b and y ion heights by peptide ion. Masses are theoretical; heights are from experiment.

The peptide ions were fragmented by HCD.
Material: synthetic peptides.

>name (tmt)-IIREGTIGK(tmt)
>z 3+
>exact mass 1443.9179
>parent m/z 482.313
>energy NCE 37
Ion m/z, I(rel), Ion
433.2972, 999, y2
546.3813, 320, y3
376.2757, 210, y1
343.2543, 170, b1
456.3383, 150, b2
306.7234, 120, b3^2+
551.8427, 120, y8^2+
704.4504, 110, y5
450.2792, 70, b6^2+
647.4290, 70, y4
833.4930, 70, y6
399.7554, 40, b5^2+
371.2447, 30, b4^2+
506.8213, 30, b7^2+
535.3320, 30, b8^2+

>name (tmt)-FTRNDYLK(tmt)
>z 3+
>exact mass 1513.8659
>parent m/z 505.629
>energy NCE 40
Ion m/z, I(rel), Ion
432.2323, 999, b5^2+
376.2757, 869, y1
489.3598, 569, y2
652.4232, 480, y3
317.6974, 190, b3^2+
478.2863, 190, b2
377.2386, 170, b1
863.4573, 110, b5
374.7188, 100, b4^2+
767.4501, 100, y4
513.7639, 90, b6^2+
881.4930, 90, y5
570.3060, 60, b7^2+
569.8245, 40, y7^2+
634.3874, 30, b3
1026.5206, 30, b6
1139.6046, 30, b7
384.2287, 20, y4^2+
519.3007, 20, y6^2+
748.4304, 20, b4

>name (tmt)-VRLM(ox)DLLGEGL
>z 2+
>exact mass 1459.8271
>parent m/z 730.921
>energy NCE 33
Ion m/z, I(rel), Ion
636.8628, 999, b9^2+
430.7467, 679, b5^2+
189.1234, 549, y2
665.3735, 450, b10^2+
543.8307, 400, b7^2+
572.3415, 240, b8^2+
487.2887, 210, b6^2+
132.1019, 180, y1
375.1874, 140, y4
1086.6543, 100, b7
488.2715, 90, y5
860.4861, 90, b5
318.1660, 60, y3
329.2386, 60, b1
485.3397, 60, b2
601.3555, 60, y6
973.5702, 60, b6
1272.7184, 50, b9
1143.6758, 40, b8
598.4238, 20, b3
745.4592, 20, b4
1329.7397, 20, b10
1132.6030, 10, y10

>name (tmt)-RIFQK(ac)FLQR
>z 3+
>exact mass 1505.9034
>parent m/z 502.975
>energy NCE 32
Ion m/z, I(rel), Ion
175.1190, 999, y1
546.3318, 799, b6^2+
563.3300, 789, y4
472.7976, 559, b5^2+
416.2616, 539, y3
602.8738, 519, b7^2+
666.9031, 410, b8^2+
733.4355, 410, y5
774.4824, 390, b4
303.1775, 260, y2
193.6393, 140, b1^2+
646.4238, 120, b3
861.4941, 110, y6
387.7448, 100, b4^2+
1008.5625, 80, y7
250.1813, 70, b2^2+
323.7155, 60, b3^2+
367.2214, 60, y5^2+
386.2713, 60, b1